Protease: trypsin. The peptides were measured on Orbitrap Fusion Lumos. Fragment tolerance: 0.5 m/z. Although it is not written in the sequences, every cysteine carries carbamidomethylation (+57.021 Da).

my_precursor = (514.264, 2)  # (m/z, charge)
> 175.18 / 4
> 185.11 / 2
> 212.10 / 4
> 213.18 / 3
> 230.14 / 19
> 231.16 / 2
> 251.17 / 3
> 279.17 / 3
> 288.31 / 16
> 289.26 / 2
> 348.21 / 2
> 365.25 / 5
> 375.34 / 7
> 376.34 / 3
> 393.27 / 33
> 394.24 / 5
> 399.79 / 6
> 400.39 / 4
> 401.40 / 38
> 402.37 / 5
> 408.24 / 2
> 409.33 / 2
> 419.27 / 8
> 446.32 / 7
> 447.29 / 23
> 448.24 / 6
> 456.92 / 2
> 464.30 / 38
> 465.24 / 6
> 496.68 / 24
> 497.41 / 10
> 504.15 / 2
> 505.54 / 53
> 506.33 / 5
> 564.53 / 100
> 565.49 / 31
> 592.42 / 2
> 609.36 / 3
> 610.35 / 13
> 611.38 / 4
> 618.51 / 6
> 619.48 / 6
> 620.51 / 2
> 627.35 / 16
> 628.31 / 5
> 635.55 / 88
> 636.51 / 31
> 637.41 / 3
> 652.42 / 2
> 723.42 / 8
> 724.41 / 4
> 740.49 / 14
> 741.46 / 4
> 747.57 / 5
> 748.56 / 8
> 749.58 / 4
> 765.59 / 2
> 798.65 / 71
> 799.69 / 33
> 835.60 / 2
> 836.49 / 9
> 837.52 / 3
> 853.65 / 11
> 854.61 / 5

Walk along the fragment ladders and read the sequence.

The precursor, m/z 514.264 with charge state 2+, has neutral mass 1026.513 Da.

From a start of water plus a proton (19.018), the y ions read from the C-terminal end:
y1 175.18: +156.16 = R
y2 288.31: +113.13 = L/I
y3 401.40: +113.09 = L/I
y4 564.53: +163.13 = Y
y5 635.55: +71.02 = A
y6 798.65: +163.10 = Y
Gap from the last y ion to MH+: 228.87 = possibly D + N, or K/Q + T (order not shown)

b ions, from the N-terminus, starting at a proton (1.007):
b2 230.14: +229.13 = possibly D + N, or K/Q + T (order not shown)
b3 393.27: +163.13 = Y
b4 464.30: +71.03 = A
b5 627.35: +163.05 = Y
b6 740.49: +113.14 = L/I
b7 853.65: +113.16 = L/I
Gap between the last b ion and the whole peptide (MH+, less water): 155.86 = R

Reading, N- to C-terminus: [229.13 Da]YAYLLR (unresolved stretches are given as masses). Read L as L or I.

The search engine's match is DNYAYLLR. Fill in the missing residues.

- DN: calculated 229.070, observed 229.13
Total: 1026.513 Da calculated, 1026.513 Da from the precursor.

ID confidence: 99%
What each peak is: 175.18: y_1, 212.10: b_2-H2O, 230.14: b_2, 288.31: y_2, 365.25: a_3, 375.34: b_3-H2O, 393.27: b_3, 394.24: b_3 M+1, 401.40: y_3, 402.37: y_3 M+1, 446.32: b_4-H2O, 447.29: b_4-NH3, 448.24: b_4-NH3 M+1, 456.92: y_7^2, 464.30: b_4, 465.24: b_4 M+1, 505.54: parent-H2O^2, 564.53: y_4, 565.49: y_4 M+1, 609.36: b_5-H2O, 610.35: b_5-NH3, 611.38: b_5-NH3 M+1, 618.51: y_5-NH3, 627.35: b_5, 628.31: b_5 M+1, 635.55: y_5, 636.51: y_5 M+1, 723.42: b_6-NH3, 724.41: b_6-NH3 M+1, 740.49: b_6, 741.46: b_6 M+1, 798.65: y_6, 799.69: y_6 M+1, 835.60: b_7-H2O, 836.49: b_7-NH3, 837.52: b_7-NH3 M+1, 853.65: b_7, 854.61: b_7 M+1